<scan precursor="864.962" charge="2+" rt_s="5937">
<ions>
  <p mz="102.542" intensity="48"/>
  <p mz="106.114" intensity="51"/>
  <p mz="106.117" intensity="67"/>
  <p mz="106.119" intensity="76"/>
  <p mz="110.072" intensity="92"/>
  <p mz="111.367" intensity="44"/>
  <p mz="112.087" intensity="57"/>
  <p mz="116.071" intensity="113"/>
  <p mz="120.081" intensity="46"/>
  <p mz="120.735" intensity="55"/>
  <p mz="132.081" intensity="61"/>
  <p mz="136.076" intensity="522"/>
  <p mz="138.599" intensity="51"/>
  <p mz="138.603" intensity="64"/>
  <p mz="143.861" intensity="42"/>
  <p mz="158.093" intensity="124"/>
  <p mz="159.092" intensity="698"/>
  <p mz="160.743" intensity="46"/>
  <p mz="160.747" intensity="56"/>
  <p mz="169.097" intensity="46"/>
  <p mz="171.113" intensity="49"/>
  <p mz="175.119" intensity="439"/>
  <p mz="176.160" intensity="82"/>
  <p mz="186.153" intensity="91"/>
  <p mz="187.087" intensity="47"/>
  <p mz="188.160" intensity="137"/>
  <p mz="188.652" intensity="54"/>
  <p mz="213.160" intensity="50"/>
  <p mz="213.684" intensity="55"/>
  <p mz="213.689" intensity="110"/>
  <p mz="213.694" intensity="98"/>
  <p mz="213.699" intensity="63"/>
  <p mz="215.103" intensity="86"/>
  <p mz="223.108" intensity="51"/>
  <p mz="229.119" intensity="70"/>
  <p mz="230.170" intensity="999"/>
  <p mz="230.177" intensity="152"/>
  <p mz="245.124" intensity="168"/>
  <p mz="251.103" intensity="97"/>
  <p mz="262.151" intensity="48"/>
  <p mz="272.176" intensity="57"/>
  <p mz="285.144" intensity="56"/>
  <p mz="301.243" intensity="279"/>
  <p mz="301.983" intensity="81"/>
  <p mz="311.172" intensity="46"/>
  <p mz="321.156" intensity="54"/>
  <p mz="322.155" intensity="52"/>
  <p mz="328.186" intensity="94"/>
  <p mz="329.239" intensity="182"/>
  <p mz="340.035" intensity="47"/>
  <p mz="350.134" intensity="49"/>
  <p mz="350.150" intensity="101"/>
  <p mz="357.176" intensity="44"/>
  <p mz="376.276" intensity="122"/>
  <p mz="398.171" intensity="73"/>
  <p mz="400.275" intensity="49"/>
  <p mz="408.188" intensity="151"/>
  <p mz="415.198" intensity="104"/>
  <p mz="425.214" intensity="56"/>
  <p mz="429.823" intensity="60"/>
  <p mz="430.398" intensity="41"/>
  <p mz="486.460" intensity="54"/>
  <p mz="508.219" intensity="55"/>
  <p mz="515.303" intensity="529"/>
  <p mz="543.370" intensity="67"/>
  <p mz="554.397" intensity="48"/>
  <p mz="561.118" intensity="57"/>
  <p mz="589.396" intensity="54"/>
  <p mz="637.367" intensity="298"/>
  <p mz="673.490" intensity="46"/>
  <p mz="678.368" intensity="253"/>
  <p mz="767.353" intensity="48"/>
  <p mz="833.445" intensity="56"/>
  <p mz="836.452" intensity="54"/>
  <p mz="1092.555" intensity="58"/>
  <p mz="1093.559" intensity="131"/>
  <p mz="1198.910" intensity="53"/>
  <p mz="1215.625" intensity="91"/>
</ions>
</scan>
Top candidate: [TMT6plex]-VADYWLDVLYSR
Est. probability: 99%
Mods: a TMT 6/10/11-plex tag on the N-terminus; Matched intensity: 63%; Cleavages seen: 8 of 11; Measured neutral mass: 1727.909 Da; Stretches of unproven order: W5-D7, V8-L9
Peak identities: 230.170: tag ion, 159.092: immonium W, 515.303: b3, 136.076: immonium Y, 175.119: y1, 637.367: y5, 301.243: a1, 678.368: b4, 329.239: b1, 245.124: y2-NH3, 408.188: y3-NH3, 158.093: y1-NH3, 415.198: WLD internal, 350.150: YW internal, 251.103: YS internal, 328.186: LDV internal, 215.103: DV internal, 229.119: LD internal, 1092.555: b7, 112.087: immonium R-NH3, 425.214: y3, 322.155: YW-CO internal, 223.108: YS-CO internal, 213.160: VL internal, 400.275: b2, 350.134: ADY internal, 262.151: y2

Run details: Sample from Drosophila melanogaster. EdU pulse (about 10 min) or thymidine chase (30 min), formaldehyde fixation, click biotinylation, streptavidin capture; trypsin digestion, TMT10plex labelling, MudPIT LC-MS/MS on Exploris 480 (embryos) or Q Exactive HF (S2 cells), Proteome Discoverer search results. Conditions of this sample: material: whole embryos; time: 3-5 h after egg laying (post-MZT); extract: iPOND streptavidin pull-down of EdU-labelled nascent chromatin; multiplexed conditions: EdU pulse and thymidine chase replicates. Digestion: trypsin. Fragmentation was carried out by HCD.